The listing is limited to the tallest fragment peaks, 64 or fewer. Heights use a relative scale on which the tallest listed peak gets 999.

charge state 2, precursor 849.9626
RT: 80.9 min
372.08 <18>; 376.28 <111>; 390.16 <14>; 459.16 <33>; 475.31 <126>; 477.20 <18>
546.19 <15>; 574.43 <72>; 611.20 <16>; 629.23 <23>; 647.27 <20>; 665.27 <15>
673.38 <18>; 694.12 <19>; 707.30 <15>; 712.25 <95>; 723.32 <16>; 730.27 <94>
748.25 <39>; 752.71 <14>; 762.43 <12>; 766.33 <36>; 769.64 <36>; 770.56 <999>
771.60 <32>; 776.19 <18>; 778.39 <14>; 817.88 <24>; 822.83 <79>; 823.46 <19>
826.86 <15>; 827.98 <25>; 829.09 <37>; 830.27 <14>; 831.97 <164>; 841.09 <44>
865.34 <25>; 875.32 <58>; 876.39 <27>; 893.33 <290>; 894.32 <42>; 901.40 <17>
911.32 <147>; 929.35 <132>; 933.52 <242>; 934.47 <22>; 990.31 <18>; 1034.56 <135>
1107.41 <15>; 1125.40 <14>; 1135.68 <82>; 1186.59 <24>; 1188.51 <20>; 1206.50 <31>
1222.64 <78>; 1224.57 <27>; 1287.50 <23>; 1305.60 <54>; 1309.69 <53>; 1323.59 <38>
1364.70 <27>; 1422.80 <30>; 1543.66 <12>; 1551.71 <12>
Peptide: EM[+15.9949]LSSTTYPVVVK[+229.1629] (prob. 0.99)
Molecular formula: C73[13C]4H128N15[15N]O24S; Error: -0.4 ppm; Share of listed intensity explained: 68%; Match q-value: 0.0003; Protein match: Synapsin-1 (SYN1, P17600); Position in protein: 257-269; Species: Homo sapiens; Measured neutral mass: 1697.911 Da
Peak assignments: 372.08 = b3-18, 376.28 = y1, 390.16 = b3, 459.16 = b4-18, 475.31 = y2, 477.20 = b4, 546.19 = b5-18, 574.43 = y3, 647.27 = b6-18, 665.27 = b6, 712.25 = y11^2+, 748.25 = b7-18, 766.33 = b7, 770.56 = y5, 771.60 = y5 iso1, 841.09 = parent-18^2+, 911.32 = b8-18, 929.35 = b8, 933.52 = y6, 934.47 = y6 iso1, 1034.56 = y7, 1135.68 = y8, 1206.50 = b11-18, 1222.64 = y9, 1224.57 = b11, 1305.60 = b12-18, 1309.69 = y10, 1323.59 = b12, 1422.80 = y11

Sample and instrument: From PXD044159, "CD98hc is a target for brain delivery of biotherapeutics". The sample was sourced from Homo sapiens. Protease for the digest: trypsin. Acquisition: CID on Orbitrap Fusion. Fragment masses are of low resolution, good to about 0.5 m/z.